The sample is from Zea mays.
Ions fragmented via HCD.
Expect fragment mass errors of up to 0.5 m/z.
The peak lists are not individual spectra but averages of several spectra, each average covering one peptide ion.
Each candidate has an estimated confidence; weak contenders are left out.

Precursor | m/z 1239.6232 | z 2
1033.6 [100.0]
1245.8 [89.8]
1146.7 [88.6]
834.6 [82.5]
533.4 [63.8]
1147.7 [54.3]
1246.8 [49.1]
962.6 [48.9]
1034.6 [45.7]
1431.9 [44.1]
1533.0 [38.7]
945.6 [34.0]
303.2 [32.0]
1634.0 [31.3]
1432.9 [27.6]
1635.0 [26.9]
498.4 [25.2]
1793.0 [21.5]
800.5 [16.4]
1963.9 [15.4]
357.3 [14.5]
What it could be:
#1 TNDLAGDGTTTSVVLAQGMITEGVK [90%]
Mods: none; Calculated mass: 2477.2319 Da; Intensity explained: 91%; Bond coverage: 10 of 24; Order taken from the database: T1-A5, G6-T9, S12-V13, G18-I20, T21-K25
Matched peaks: y5 = 533.4; y8 +GMI = 834.6; y9 +Q = 962.6; y10 +A = 1033.6; y11 +L = 1146.7; y12 +V = 1245.8; y14 +SV = 1431.9; y15 +T = 1533.0; y16 +T = 1634.0; y20 = 1963.9; b5-NH3 = 498.4; y3 or a3 = 303.2; y10 iso1 = 1034.6; y11 iso1 = 1147.7; y12 iso1 = 1246.8; y14 iso1 = 1432.9; y16 iso1 = 1635.0